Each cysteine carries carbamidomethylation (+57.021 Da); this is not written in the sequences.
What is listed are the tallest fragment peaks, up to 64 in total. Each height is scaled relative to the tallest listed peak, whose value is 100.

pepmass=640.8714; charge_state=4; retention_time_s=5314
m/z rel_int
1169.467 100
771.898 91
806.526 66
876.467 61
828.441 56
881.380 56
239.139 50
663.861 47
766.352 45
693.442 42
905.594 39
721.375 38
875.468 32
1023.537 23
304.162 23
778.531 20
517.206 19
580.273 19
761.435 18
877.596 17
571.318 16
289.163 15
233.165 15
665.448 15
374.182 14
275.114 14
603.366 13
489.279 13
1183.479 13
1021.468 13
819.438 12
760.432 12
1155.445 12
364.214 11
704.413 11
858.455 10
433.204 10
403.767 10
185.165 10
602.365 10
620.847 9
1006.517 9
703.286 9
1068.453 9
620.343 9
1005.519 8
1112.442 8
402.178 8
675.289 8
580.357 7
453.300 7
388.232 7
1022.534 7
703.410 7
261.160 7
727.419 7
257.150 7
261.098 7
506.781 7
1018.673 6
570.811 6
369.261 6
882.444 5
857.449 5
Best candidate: VLRPGGLLVLTDSVQLGDRPGLER
Confidence in the match: 0.99
PTMs: none
Elemental formula: C112H194N34O34
Monoisotopic mass: 2559.4497 Da
Share of listed intensity explained: 45%
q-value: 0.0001
Protein's organism: Chlamydomonas reinhardtii
Neutral mass: 2559.456 Da
Residues the ladder does not order: V1-R3, P4-G6, L16-D18, P20-L22, E23-R24
Fragment assignments: 185.165 = a2, 304.162 = y2, 364.214 = y6^2, 369.261 = b3, 403.767 = b8^2, 453.300 = b9^2, 506.781 = y9^2, 570.811 = y10^2, 571.318 = y5, 580.357 = b6, 620.343 = y11^2, 620.847 = y11^2 M+1, 663.861 = y12^2, 665.448 = a7, 693.442 = b7, 721.375 = y13^2, 727.419 = y6, 771.898 = y14^2, 778.531 = a8, 806.526 = b8, 819.438 = y15-H2O^2, 828.441 = y15^2, 877.596 = a9, 882.444 = y8-NH3, 905.594 = b9, 1018.673 = b10

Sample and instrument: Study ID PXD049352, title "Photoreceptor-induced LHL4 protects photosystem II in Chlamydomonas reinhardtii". Sample from Chlamydomonas reinhardtii. Proteins were subjected to digestion with trypsin. Source instrument: Orbitrap Exploris 480.